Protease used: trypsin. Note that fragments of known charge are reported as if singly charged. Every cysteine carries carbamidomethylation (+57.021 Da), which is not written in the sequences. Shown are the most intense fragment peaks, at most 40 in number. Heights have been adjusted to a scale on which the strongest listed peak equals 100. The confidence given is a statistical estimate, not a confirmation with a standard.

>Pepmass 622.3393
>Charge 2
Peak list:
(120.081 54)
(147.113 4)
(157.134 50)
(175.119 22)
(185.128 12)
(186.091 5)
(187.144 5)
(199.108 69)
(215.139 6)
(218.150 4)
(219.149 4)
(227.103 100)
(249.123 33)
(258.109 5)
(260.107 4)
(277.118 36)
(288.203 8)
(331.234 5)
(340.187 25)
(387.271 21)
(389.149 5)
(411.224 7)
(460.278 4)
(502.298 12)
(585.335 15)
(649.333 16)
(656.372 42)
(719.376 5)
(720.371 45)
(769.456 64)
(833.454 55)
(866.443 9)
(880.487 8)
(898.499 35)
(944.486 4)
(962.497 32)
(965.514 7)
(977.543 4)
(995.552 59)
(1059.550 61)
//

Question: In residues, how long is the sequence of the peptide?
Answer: 11 residues.

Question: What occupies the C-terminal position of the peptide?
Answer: The residue is arginine (R).

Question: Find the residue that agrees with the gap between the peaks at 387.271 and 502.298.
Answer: Taking the difference yields 115.027, in agreement with aspartate (D), residue mass 115.027.

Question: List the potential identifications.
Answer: ALPELAM[Oxidation]DVLR (confident, 99%)

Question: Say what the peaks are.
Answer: 157.134 = a2; 175.119 = y1; 185.128 = b2; 288.203 = y2; 340.187 = internal LPE; 387.271 = y3; 411.224 = b4; 502.298 = y4; 585.335 = y5-CH4SO; 649.333 = y5; 656.372 = y6-CH4SO; 720.371 = y6; 769.456 = y7-CH4SO; 833.454 = y7; 898.499 = y8-CH4SO; 944.486 = y8-H2O; 962.497 = y8; 995.552 = y9-CH4SO; 1059.550 = y9

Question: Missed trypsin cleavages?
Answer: It has none.

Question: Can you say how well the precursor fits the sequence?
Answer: The deviation from the calculated m/z of 622.3394 is -0.1 ppm.